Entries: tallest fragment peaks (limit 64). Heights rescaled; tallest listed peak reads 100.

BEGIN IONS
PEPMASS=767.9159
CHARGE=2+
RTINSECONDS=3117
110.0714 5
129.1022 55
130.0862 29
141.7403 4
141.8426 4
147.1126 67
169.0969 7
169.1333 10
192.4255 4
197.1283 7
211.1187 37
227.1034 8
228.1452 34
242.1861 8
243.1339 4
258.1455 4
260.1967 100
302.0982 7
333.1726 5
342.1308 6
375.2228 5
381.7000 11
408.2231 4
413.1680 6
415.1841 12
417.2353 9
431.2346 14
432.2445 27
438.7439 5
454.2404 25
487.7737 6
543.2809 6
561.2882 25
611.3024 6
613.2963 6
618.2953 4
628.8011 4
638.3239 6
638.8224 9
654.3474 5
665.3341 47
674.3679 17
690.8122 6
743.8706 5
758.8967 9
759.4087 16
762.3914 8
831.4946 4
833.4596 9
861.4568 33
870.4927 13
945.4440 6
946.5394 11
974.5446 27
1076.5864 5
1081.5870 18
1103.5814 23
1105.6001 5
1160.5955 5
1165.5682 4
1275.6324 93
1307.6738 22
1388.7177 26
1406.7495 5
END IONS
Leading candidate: ARPEPNPVIEGDLK
Probability: 0.99
Chemical formula: C67H111N19O22; Monoisotopic mass: 1533.8151 Da; Error: +1.4 ppm; Share of listed intensity explained: 87%; Bonds covered: 10 of 13; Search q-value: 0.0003; Source protein: NADH dehydrogenase [ubiquinone] 1 alpha subcomplex subunit 8 (Ndufa8, Q9DCJ5); Measured neutral mass: 1533.817 Da; Residues whose order the peaks leave open: A1-R2, P3-E4, P5-N6
Interpreted peaks: y2 (260.20), b12 (1275.63), y1 (147.11), y1-H2O (129.10), b6 (665.33), b2-NH3 (211.12), b2 (228.15), b8 (861.46), y1-NH3 (130.09), y4 (432.24), b9 (974.54), b13 (1388.72), y5 (561.29), b4 (454.24), b10 (1103.58), y12 (1307.67), y10 (1081.59), y6 (674.37), p-NH3(2+) (759.41), b8(2+) (431.23), y8 (870.49), int. IEGD (415.18), b7(2+) (381.70), a9 (946.54), int. PV-CO (169.13), a8 (833.46), b7 (762.39), y2-H2O (242.19), int. PE (227.10), int. PV (197.13), int. EGD (302.10), b9(2+) (487.77), int. PVIEGD (611.30), y5-H2O (543.28), b12(2+) (638.32), b11 (1160.60), y3 (375.22), y12(2+) (654.35), int. PNPV (408.22), int. IE (243.13)

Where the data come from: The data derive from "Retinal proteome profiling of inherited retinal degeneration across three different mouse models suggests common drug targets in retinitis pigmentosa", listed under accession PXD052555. The sample was obtained from Mus musculus. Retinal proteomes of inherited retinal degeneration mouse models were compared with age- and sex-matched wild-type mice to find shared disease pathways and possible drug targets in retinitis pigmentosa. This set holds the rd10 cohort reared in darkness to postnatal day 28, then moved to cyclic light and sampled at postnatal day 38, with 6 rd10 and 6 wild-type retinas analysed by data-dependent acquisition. Conditions of this sample: material: retina; genotype: wild type; health: healthy; time: postnatal day 38; setting: dark rearing to postnatal day 28, then cyclic light rearing for 9 days; sex: female. Proteolytic enzyme: trypsin. Fragmentation was carried out by HCD, with Q Exactive as the instrument.